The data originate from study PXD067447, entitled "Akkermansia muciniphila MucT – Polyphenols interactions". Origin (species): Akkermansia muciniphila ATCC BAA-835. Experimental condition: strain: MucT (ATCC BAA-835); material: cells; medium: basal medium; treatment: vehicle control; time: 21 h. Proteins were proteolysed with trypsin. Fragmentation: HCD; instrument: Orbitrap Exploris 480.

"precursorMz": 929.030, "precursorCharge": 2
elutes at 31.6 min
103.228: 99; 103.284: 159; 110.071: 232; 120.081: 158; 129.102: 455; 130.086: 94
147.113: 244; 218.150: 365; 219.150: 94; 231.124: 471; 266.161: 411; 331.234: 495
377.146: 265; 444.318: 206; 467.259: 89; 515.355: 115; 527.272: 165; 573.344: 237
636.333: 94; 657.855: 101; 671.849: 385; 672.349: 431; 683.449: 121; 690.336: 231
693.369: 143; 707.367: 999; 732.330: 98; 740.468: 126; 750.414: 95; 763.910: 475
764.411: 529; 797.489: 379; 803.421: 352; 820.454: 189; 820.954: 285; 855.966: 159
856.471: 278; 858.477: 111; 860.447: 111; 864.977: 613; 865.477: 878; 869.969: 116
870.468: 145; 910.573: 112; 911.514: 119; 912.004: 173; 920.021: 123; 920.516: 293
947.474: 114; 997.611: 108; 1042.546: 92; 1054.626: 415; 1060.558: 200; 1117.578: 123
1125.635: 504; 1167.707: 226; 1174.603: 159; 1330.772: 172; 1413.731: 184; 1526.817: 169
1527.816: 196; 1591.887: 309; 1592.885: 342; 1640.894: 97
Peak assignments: y1 at 147.11 | y2 at 218.15 | y3 at 331.23 | y4 at 444.32 | y5 at 515.36 | y7 at 683.45 | y8 at 740.47 | y9 at 797.49 | y10 at 910.57 | y11 at 997.61 | y12 at 1054.63 | y13 at 1167.71 | y14 at 1330.77 | y17 at 1591.89 | y18++ at 864.98 | b2 at 266.16 | b5 at 527.27 | b6 at 690.34 | b7 at 803.42 | b8 at 860.45 | b9 at 947.47 | b10 at 1060.56 | b11 at 1117.58 | b12 at 1174.60 | b13++ at 636.33 | b14++ at 671.85 | b15 at 1413.73 | b15++ at 707.37 | b16 at 1526.82 | b16++ at 763.91 | b17++ at 820.45 | b18++ at 855.97 | y1-H2O at 129.10 | y1-NH3 at 130.09 | b10-H2O at 1042.55 | precursor-H2O++ at 920.02 | precursor-NH3++ at 920.52 | immonium H at 110.07 | immonium F at 120.08 | b14++ isotope at 672.35 | b16++ isotope at 764.41 | b17++ isotope at 820.95 | b18++ isotope at 856.47 | y18++ isotope at 865.48 | b16 isotope at 1527.82 | y17 isotope at 1592.89
Sequence: KHGGFYLGSIGGPAAILAK (prob. 90%)
Modifications: none | Elemental formula: C87H137N23O22 | Calculated monoisotopic mass: 1856.0309 Da | Explained intensity: 81% | Backbone bonds with an ion: 16 of 18 | From protein: Fumarate hydratase class I (Amuc_2144, B2UPS4) | Protein positions: 475-493 | Order taken from the database: G3-F5
Likely interfering peptide: FNDLNQPAVDVAPVVMK/2 at m/z 928.98, with b3 at 377.15 | y5 at 573.34 | b6 at 732.33 | y8 at 858.48 | y11 at 1125.64